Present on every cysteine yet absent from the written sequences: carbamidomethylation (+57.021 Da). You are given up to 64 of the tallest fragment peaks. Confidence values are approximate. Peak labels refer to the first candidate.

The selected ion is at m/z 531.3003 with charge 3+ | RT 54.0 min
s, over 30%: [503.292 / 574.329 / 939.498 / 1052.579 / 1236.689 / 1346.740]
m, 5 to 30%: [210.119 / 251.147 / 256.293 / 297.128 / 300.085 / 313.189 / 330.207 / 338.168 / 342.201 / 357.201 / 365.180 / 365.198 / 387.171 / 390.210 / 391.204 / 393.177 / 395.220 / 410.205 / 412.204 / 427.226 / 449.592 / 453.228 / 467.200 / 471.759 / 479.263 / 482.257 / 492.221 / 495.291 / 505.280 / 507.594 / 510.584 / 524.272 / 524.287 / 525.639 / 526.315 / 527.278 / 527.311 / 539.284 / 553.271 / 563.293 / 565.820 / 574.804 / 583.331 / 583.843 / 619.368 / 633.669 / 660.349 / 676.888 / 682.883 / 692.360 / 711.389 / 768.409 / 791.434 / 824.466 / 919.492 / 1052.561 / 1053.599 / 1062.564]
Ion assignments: 390.210 (y4), 503.292 (y5), 574.329 (y6), 711.389 (y7), 824.466 (y8), 939.498 (y9), 1052.579 (y10), 583.331 (y11++), 1236.689 (y12), 682.883 (y13++), 427.226 (b4), 1346.740 (b13), 410.205 (b4-NH3), 251.147 (int LH), 342.201 (int LLD), 479.263 (int LDLH)
Ranked matches:
* LNQALLDLHALGSAR | 0.99
Modified residues: none
Monoisotopic mass: 1590.8842 Da
Matched intensity: 49%
From protein: Ferritin light chain (FTL, P02792)
Location: 107-121
Protein's organism: Homo sapiens
Precursor neutral mass: 1590.879 Da
Order taken from the database: L1-N2, G12-S13, A14-R15

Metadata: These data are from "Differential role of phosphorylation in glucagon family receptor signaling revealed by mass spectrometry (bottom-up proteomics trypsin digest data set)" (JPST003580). Material from Homo sapiens was analysed. Experimental condition: strain: FreeStyle 293-F; material: cells; treatment: biotinylated GCGR agonist; dose: 1 µM; time: 10 min. The sample was digested using trypsin.